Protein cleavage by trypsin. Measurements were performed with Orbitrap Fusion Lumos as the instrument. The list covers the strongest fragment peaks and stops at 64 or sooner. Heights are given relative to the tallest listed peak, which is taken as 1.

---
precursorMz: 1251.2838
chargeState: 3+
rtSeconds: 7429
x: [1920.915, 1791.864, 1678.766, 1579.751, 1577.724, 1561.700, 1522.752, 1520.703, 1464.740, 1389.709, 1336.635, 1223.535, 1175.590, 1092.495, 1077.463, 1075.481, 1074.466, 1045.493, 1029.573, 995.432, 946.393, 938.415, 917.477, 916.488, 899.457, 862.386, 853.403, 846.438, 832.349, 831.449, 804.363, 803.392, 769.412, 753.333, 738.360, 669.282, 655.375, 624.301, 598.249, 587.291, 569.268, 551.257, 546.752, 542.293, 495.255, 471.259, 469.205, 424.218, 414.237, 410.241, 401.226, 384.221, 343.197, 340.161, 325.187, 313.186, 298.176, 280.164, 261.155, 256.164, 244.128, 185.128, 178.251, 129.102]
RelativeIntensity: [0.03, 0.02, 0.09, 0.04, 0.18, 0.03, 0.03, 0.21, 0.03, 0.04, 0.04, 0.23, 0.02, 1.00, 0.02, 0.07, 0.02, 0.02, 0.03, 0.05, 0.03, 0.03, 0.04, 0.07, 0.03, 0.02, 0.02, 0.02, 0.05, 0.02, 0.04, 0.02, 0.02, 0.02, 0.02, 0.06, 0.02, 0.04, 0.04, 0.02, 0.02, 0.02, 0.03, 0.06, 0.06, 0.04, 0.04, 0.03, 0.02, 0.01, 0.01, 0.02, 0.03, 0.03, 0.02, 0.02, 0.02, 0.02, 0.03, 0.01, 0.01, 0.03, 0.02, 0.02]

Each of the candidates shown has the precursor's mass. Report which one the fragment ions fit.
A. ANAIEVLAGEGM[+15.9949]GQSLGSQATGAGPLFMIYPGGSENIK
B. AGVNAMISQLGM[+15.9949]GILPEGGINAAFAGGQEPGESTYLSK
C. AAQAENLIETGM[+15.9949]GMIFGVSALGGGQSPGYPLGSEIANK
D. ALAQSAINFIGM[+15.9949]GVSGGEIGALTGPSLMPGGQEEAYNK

(D)
Matched b and y ion counts: 0 for A, 0 for B, 2 for C and 25 for D.

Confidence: 99%
Matched peaks: 129.102 y1-H2O+, 185.128 b2+, 244.128 y2-NH3+, 256.164 b3+, 261.155 y2+, 280.164 PSL-H2O internal, 298.176 PSL internal, 313.186 LAQ internal, 340.161 PGGQ internal, 343.197 GALT internal, 384.221 b4+, 424.218 y3+, 469.205 PGGQE internal, 471.259 b5+, 495.255 y4+, 542.293 b6+, 546.752 y10++, 598.249 PGGQEE internal, 624.301 y5+, 655.375 b7+, 753.333 y6+, 769.412 b8+, 899.457 b9-NH3+, 916.488 b9+, 938.415 y8+, 995.432 y9+, 1029.573 b10+, 1074.466 y10-H2O+, 1075.481 y10-NH3+, 1092.495 y10+, 1223.535 y11+, 1336.635 y12+, 1389.709 b14+, 1520.703 y14+, 1577.724 y15+, 1678.766 y16+, 1791.864 y17+